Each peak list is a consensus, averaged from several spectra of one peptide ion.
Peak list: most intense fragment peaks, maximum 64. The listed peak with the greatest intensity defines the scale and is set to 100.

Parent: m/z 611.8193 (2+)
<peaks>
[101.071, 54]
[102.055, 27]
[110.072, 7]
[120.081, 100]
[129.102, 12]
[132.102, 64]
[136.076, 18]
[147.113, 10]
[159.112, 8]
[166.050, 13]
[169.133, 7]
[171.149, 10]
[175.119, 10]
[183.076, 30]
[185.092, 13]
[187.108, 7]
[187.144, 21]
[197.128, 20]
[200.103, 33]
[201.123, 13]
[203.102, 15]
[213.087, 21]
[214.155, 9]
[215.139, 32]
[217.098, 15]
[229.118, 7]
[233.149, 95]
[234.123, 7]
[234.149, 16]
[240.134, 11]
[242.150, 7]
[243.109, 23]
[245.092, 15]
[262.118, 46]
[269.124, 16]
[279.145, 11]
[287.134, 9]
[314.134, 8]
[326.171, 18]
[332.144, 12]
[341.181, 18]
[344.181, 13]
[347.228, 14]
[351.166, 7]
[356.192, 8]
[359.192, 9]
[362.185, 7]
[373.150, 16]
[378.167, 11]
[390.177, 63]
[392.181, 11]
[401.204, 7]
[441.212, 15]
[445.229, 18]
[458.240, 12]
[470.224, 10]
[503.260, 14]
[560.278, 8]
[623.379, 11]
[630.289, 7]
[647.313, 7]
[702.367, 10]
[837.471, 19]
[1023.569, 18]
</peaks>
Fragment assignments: 132.102 is y1; 233.149 is y2; 262.118 is b2; 390.177 is b3; 503.260 is b4; 560.278 is b5; 647.313 is b6; 215.139 is y2-H2O; 344.181 is y3-H2O; 445.229 is y4-H2O; 702.367 is y7-H2O; 245.092 is b2-NH3; 373.150 is b3-NH3; 630.289 is b6-NH3; 234.123 is a2; 201.123 is int(SL); 214.155 is int(QI-CO); 242.150 is int(QI); 243.109 is int(NQ); 314.134 is int(TET-H2O); 332.144 is int(TET); 356.192 is int(NQI); 359.192 is int(GSLT); 101.071 is imm Q; 102.055 is imm E; 120.081 is imm F; 234.149 is y2 iso1
Proposed peptide: FNQIGSLTETL (almost certain)
Mods: none
Chemical formula: C54H87N13O19
Cleavages seen: 7 of 10
Taxon: Escherichia coli
Residues whose order the peaks leave open: F1-N2, L7-E9

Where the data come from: This one is from Escherichia coli. Precursor fragmentation: HCD.